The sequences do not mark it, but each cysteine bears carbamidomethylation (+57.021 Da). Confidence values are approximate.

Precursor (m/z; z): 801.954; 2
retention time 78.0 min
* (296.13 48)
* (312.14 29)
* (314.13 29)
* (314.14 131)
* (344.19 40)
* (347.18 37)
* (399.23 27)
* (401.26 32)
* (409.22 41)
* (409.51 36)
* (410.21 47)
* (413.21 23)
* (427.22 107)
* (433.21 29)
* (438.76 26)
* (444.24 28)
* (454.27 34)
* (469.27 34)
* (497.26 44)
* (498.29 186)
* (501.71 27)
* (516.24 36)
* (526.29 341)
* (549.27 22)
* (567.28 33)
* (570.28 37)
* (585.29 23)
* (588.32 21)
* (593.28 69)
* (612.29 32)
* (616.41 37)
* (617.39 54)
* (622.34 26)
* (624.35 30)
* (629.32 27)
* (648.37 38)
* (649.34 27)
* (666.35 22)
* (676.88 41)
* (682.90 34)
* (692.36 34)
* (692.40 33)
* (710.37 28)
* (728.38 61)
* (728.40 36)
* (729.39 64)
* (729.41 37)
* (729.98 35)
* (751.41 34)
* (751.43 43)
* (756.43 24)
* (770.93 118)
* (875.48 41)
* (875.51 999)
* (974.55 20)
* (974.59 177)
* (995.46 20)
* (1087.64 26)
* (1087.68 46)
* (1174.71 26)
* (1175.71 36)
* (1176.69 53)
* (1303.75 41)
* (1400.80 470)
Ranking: {"TTPESLVPLMVFLR": "99%"}
PTMs: none
Elemental formula: C74H123N17O20S
Calculated monoisotopic mass: 1601.8851 Da
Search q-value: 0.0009
Observed mass: 1601.893 Da
Peptide ends: one end was not made by the enzyme
Order not fixed by the main ion series: P8-R14
Annotated peaks:
* (296.13 48) (?)
* (312.14 29) (?)
* (314.13 29) (?)
* (314.14 131) (?)
* (344.19 40) (?)
* (347.18 37) (?)
* (399.23 27) (?)
* (401.26 32) (?)
* (409.22 41) (?)
* (409.51 36) (?)
* (410.21 47) (?)
* (413.21 23) (?)
* (427.22 107) (internal PESL)
* (433.21 29) (?)
* (438.76 26) (?)
* (444.24 28) (?)
* (454.27 34) (?)
* (469.27 34) (?)
* (497.26 44) (?)
* (498.29 186) (?)
* (501.71 27) (?)
* (516.24 36) (b5)
* (526.29 341) (internal PESLV)
* (549.27 22) (?)
* (567.28 33) (?)
* (570.28 37) (?)
* (585.29 23) (?)
* (588.32 21) (?)
* (593.28 69) (?)
* (612.29 32) (?)
* (616.41 37) (?)
* (617.39 54) (?)
* (622.34 26) (?)
* (624.35 30) (?)
* (629.32 27) (b6)
* (648.37 38) (?)
* (649.34 27) (?)
* (666.35 22) (?)
* (676.88 41) (?)
* (682.90 34) (?)
* (692.36 34) (?)
* (692.40 33) (y12-NH3++)
* (710.37 28) (b7-H2O)
* (728.38 61) (b7)
* (728.40 36) (?)
* (729.39 64) (?)
* (729.41 37) (?)
* (729.98 35) (?)
* (751.41 34) (?)
* (751.43 43) (y13++)
* (756.43 24) (?)
* (770.93 118) (?)
* (875.48 41) (?)
* (875.51 999) (y7)
* (974.55 20) (?)
* (974.59 177) (y8)
* (995.46 20) (?)
* (1087.64 26) (?)
* (1087.68 46) (y9)
* (1174.71 26) (y10)
* (1175.71 36) (y10 M+1)
* (1176.69 53) (?)
* (1303.75 41) (y11)
* (1400.80 470) (y12)

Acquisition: Taxonomy: Chlamydomonas reinhardtii. Recorded for this sample: material: purified mitochondria; extract: immunoprecipitation eluate. Proteolysis was carried out with trypsin. Mass spectrometer: Q Exactive.